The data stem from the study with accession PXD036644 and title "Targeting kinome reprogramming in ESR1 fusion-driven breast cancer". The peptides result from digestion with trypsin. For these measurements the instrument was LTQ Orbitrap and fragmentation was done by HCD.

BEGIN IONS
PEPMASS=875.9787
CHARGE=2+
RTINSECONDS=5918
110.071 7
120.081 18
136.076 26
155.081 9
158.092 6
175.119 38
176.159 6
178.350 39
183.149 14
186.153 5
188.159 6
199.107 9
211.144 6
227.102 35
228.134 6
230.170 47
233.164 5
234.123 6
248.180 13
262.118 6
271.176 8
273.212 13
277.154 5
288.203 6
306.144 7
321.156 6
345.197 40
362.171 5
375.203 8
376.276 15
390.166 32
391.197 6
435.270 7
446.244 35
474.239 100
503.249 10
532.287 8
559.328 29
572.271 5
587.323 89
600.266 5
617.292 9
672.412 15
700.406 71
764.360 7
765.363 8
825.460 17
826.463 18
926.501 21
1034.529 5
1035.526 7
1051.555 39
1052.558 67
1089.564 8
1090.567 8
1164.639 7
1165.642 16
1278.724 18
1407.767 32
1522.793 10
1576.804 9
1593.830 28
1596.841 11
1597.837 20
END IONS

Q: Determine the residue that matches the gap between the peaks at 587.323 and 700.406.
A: It works out to 113.083, which fits leucine or isoleucine (L/I) (residue mass 113.084).

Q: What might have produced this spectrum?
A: [TMT6plex]-DELIPEYLNFIR, 99%

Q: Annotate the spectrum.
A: 175.119 y1+; 288.203 y2+; 435.270 y3+; 825.460 y6+; 1051.555 y8+; 1164.639 y9+; 345.197 b1+; 474.239 b2+; 587.323 b3+; 700.406 b4+; 926.501 b6+; 1089.564 b7+; 158.092 y1-NH3+; 271.176 y2-NH3+; 532.287 y4-NH3+; 1034.529 y8-NH3+; 446.244 a2+; 559.328 a3+; 672.412 a4+; 183.149 int. IP-CO; 199.107 int. PE-CO; 211.144 int. IP; 227.102 int. PE; 228.134 int. LN; 234.123 int. NF-CO; 262.118 int. NF; 277.154 int. YL; 375.203 int. LNF; 390.166 int. PEY; 391.197 int. YLN; 503.249 int. IPEY; 617.292 int. PEYLN; 764.360 int. PEYLNF; 120.081 immonium F; 136.076 immonium Y; 230.170 cleaved tag; 826.463 y6+ 13C; 1090.567 b7+ 13C